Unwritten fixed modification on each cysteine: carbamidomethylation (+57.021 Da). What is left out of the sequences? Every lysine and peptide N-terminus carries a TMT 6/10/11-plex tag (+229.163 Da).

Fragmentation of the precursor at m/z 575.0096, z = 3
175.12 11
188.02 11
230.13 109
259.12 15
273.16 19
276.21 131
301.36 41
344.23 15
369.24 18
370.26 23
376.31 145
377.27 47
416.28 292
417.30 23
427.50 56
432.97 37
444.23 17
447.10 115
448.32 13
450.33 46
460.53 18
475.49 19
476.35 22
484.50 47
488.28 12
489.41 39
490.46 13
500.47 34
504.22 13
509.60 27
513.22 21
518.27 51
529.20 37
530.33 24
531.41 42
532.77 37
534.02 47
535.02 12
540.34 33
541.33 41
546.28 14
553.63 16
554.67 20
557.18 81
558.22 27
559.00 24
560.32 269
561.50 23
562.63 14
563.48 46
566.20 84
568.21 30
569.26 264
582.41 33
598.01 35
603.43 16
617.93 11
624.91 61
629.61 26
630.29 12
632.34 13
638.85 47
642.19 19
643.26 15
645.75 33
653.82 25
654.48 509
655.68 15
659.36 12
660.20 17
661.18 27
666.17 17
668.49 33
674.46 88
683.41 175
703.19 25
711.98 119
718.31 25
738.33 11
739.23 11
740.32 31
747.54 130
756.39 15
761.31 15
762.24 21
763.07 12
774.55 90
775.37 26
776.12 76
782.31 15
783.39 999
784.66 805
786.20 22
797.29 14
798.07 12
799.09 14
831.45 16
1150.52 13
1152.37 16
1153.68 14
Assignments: no assignments
Potential peptides: not identified
Measured neutral mass: 1722.007 Da

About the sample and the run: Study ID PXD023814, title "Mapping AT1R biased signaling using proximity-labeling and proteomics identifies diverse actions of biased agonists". The biological material was derived from Homo sapiens. Recorded for this sample: material: cells (streptavidin-enriched proximity-labeled proteins); genotype: doxycycline-inducible AT1R-APEX overexpression; extract: biotin-streptavidin enrichment; method: TMT multiplexed labeling, Orbitrap. Proteolysis: trypsin. Tandem mass spectra were obtained by CID. Expect fragment mass errors of up to 0.5 m/z.